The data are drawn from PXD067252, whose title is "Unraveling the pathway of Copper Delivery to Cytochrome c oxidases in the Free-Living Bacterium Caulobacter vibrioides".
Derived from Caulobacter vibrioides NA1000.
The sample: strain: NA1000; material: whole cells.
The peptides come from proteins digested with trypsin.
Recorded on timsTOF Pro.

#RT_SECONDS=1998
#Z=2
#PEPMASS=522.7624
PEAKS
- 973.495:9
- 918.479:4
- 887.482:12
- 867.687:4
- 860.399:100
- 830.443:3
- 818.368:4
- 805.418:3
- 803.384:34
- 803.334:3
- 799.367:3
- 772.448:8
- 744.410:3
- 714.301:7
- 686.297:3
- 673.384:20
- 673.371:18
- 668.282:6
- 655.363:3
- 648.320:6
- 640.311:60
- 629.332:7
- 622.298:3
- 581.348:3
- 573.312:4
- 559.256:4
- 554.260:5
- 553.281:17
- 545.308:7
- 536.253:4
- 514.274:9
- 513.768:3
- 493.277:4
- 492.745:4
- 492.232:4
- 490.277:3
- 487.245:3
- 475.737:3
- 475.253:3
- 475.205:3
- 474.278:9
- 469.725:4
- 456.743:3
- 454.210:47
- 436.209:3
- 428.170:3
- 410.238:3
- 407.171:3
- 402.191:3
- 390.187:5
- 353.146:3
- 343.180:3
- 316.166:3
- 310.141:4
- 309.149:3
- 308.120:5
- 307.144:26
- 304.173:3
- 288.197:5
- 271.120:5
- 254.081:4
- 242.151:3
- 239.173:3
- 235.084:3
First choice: ALGYSVFC[Carbamidomethyl]K, 99%
Modified residues: carbamidomethylation on C8
Chemical formula: C48H73N11O13S
Explained intensity: 53%
Source protein: Glycosyltransferase family 99 protein WbsX (CCNA_00669, A0A0H3C4C1)
Residues: 666-674
Organism: Caulobacter vibrioides
Interpreted peaks: 860.399 y7; 640.311 y5; 454.210 y3; 803.384 y6; 307.144 y2; 553.281 y4; 536.253 y4-NH3; 402.191 y6^2+; 622.298 y5-H2O; 487.245 y8^2+; 242.151 b3